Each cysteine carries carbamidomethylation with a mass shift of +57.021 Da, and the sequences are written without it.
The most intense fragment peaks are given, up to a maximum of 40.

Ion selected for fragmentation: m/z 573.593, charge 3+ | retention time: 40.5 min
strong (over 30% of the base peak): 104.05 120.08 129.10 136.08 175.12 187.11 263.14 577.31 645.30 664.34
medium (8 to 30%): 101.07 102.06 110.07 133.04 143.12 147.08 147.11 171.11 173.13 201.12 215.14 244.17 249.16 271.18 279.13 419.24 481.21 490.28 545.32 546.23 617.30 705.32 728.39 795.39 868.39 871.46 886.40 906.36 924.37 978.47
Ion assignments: 175.12 -> y1 +R; 419.24 -> y3 +ML; 490.28 -> y4 +A; 577.31 -> y5 +S; 664.34 -> y6 +S; 795.39 -> y7 +M; 924.37 -> b8; 271.18 -> y2-NH3; 906.36 -> b8-H2O; 102.06 -> E immonium; 104.05 -> M immonium; 120.08 -> F immonium
Proposed peptide: FDKEMDGTMSSAMLR 90%
Mods: none
Molecular formula: C70H115N19O25S3
Intensity explained: 42%
From protein: Myosin light chain 3, skeletal muscle isoform-like (LOC116306322, A0A6P8IYH4)
Position in protein: 90-104
Peptide ends: one end was not made by the enzyme
Residues the ladder does not order: F1-T8, M13-L14

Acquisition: The analysed material came from Actinia fragacea. Conditions of this sample: extract: SDT buffer protein extract, trypsin digest. Digestion: trypsin. Which instrument and fragmentation? Q Exactive HF and HCD.